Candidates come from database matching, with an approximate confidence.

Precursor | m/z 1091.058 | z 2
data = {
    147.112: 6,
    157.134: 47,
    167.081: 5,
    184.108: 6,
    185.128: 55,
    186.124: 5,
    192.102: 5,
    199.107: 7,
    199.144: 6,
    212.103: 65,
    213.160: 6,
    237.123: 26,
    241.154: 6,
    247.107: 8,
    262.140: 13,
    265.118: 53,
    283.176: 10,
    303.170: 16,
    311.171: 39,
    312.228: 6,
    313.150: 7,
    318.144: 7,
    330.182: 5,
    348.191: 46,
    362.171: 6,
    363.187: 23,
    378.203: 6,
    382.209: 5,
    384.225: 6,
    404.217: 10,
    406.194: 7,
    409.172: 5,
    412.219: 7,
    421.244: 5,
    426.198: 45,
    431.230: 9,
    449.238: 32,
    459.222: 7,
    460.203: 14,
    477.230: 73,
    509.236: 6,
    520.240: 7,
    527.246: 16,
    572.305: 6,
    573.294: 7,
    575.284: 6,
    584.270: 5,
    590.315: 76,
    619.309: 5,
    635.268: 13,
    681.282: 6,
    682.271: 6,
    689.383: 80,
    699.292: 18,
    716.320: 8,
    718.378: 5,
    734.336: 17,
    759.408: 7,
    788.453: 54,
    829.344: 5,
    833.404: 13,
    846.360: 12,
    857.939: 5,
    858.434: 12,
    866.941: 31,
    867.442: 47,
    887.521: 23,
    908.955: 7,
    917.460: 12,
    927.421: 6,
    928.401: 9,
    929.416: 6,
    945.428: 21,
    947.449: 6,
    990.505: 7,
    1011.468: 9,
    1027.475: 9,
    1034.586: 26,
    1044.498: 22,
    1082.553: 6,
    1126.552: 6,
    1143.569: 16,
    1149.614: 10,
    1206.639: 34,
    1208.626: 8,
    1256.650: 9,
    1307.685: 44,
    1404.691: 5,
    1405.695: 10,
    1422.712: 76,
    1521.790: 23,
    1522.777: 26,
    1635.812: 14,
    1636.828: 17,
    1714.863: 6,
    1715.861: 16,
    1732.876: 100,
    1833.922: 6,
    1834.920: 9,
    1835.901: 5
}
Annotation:
| m/z | ion |
|---|---|
| 147.112 | y1 |
| 157.134 | a2 |
| 184.108 | internal PN-CO |
| 185.128 | b2 |
| 199.107 | internal TP |
| 199.144 | internal VV |
| 212.103 | internal PN |
| 213.160 | internal VI |
| 237.123 | internal YT-CO |
| 247.107 | internal YT-H2O |
| 262.140 | y2 |
| 265.118 | internal YT |
| 311.171 | internal PNV |
| 312.228 | internal VVI |
| 313.150 | internal TPN |
| 330.182 | b3-H2O |
| 348.191 | b3 |
| 362.171 | internal YTP |
| 363.187 | y3 |
| 378.203 | internal IYT |
| 412.219 | internal TPNV |
| 421.244 | a4 |
| 426.198 | internal PNVD |
| 431.230 | b4-H2O |
| 449.238 | b4 |
| 459.222 | y4-H2O |
| 460.203 | y4-NH3 |
| 477.230 | y4 |
| 527.246 | internal PNVDT |
| 572.305 | y5-H2O |
| 584.270 | internal PNVDTG |
| 590.315 | y5 |
| 689.383 | y6 |
| 759.408 | b7 |
| 788.453 | y7 |
| 857.939 | y16-H2O++ |
| 858.434 | y16-NH3++ |
| 866.941 | y16++ |
| 867.442 | y16++ isotope |
| 887.521 | y8 |
| 908.955 | y17-NH3++ |
| 917.460 | y17++ |
| 1034.586 | y9 |
| 1082.553 | p-NH3++ |
| 1149.614 | y10 |
| 1206.639 | y11 |
| 1307.685 | y12 |
| 1404.691 | y13-H2O |
| 1405.695 | y13-NH3 |
| 1422.712 | y13 |
| 1521.790 | y14 |
| 1635.812 | y15 |
| 1636.828 | y15 isotope |
| 1714.863 | y16-H2O |
| 1715.861 | y16-NH3 |
| 1732.876 | y16 |
| 1833.922 | y17 |
| 1834.920 | y17 isotope |
Putative peptide: AIYTPNVDTGDFVVVINTDK, probability 99%
Modifications: none; Molecular formula: C98H153N23O33; Share of listed intensity explained: 79%; Cleavages seen: 18 of 19; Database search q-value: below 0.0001; Order not fixed by the main ion series: A1-I2

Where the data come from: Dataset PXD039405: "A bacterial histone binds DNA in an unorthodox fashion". Sample conditions: organism: Bdellovibrio bacteriovorus; material: cells; extract: whole cell extract; method: Q Exactive, HCD, 120 min gradient. Proteolysis: trypsin. MS/MS fragmentation: HCD.